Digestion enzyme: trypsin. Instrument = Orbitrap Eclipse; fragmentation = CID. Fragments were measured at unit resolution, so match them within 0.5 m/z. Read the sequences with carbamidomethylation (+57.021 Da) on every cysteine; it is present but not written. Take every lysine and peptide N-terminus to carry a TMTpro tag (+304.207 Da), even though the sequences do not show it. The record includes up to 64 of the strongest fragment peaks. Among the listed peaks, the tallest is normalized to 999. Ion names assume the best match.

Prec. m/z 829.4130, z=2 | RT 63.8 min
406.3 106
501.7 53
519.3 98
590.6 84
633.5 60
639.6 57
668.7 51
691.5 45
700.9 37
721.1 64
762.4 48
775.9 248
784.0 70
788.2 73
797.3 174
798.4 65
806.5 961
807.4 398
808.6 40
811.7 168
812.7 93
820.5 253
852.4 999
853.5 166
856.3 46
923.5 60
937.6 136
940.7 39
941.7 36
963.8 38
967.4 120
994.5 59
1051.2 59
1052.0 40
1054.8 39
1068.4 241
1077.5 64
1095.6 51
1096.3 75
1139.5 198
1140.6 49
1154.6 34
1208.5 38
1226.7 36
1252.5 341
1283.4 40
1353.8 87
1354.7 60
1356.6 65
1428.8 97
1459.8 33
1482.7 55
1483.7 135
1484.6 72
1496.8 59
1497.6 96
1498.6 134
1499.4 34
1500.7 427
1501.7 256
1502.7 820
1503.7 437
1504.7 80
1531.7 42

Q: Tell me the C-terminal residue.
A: Arginine (R).

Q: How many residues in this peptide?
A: Length: 12 residues.

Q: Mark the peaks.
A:
852.4 y7
967.4 y8 +D
1068.4 y9 +T
1139.5 y10 +A
1252.5 y11 +L
406.3 b1 +T
519.3 b2 +L
691.5 b4 +AT
806.5 b5 +D
937.6 b6 +M
994.5 b7 +G
1095.6 b8 +T
1226.7 b9 +M
1354.7 b10 +Q
1483.7 b11 +E
1077.5 b8-18
1208.5 b9-18
820.5 parent-18^2
807.4 b5 13C
853.5 y7 13C
1140.6 y10 13C
1484.6 b11 13C

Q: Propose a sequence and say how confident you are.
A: TLATDMGTMQER
Chance of being right: 0.99